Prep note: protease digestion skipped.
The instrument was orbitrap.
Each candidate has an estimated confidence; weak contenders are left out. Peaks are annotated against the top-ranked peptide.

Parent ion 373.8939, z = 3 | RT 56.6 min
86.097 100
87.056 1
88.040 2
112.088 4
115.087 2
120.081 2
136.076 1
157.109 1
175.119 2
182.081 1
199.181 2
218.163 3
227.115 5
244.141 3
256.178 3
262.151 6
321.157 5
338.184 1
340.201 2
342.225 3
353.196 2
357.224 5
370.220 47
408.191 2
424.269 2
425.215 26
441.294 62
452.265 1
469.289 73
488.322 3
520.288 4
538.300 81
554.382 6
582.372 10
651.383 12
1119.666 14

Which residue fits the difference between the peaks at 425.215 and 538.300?
Gap: 113.085 | Match: leucine or isoleucine (L/I) | Residue mass: 113.084

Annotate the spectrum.
86.097 L/I immonium, 87.056 N immonium, 112.088 R-NH3 immonium, 136.076 Y immonium, 182.081 y1, 244.141 SR internal, 256.178 b2, 321.157 y2-NH3, 338.184 y2, 342.225 a3, 353.196 b3-NH3, 357.224 LSR internal, 370.220 b3, 408.191 y3-NH3, 425.215 y3, 441.294 a4, 452.265 b4-NH3, 469.289 b4, 520.288 y4-H2O, 538.300 y4, 554.382 a5, 582.372 b5, 651.383 y5, 1119.666 p

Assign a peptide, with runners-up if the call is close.
RVNVLLSRY (very strong)

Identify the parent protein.
Rho GTPase-activating protein 7 (DLC1, Q96QB1), residues 1460 to 1468.

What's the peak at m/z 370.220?
mz=370.220; ion=b3; description=the first 3 residues (RVN), charge 1+

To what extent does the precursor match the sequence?
A theoretical m/z of 373.8926 puts the error at +3.4 ppm.

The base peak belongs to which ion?
For m/z 86.097, the assignment is L/I immonium: the immonium ion of leucine or isoleucine.